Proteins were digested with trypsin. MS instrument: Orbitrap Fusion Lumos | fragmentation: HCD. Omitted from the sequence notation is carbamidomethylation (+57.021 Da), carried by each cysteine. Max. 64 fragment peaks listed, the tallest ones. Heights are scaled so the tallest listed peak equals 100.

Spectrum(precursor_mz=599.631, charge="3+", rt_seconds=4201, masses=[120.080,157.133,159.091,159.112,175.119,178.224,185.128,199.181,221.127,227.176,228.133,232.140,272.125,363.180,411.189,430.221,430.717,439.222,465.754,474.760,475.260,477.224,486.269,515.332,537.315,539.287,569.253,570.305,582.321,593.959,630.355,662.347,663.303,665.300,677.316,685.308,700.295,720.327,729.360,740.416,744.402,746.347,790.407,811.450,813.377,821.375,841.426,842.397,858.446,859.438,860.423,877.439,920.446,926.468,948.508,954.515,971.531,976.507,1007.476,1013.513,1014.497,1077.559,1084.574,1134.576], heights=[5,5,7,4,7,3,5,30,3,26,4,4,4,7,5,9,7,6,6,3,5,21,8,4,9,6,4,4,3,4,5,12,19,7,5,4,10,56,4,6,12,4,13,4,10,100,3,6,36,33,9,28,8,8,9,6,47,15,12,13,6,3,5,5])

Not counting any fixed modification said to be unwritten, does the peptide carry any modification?
None.

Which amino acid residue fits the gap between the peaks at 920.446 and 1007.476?
The match is serine (S): gap 87.030, residue mass 87.032.

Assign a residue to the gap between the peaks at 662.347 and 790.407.
The residue mass of glutamine (Q) is 128.059, which matches the gap of 128.060.

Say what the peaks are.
[(821.375, "y7"), (720.327, "y6"), (859.438, "b7-18"), (877.439, "b7"), (477.224, "y4"), (663.303, "y5"), (976.507, "b8"), (790.407, "b6"), (1007.476, "y9"), (662.347, "b5"), (948.508, "a8"), (430.221, "b7-18^2+"), (920.446, "y8"), (175.119, "y1"), (159.091, "imm W"), (363.180, "y3"), (842.397, "y14^2+"), (539.287, "b9^2+"), (439.222, "b7^2+"), (1134.576, "b10"), (120.080, "imm F"), (411.189, "y7^2+"), (232.140, "y2"), (593.959, "precursor-17^3+"), (228.133, "b2"), (1077.559, "b9")]

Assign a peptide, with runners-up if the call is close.
- INRFMQSVTGWNMGR (0.99)

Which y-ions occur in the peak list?
y1, y2, y3, y4, y5, y6, y7, y8, y9 and y14.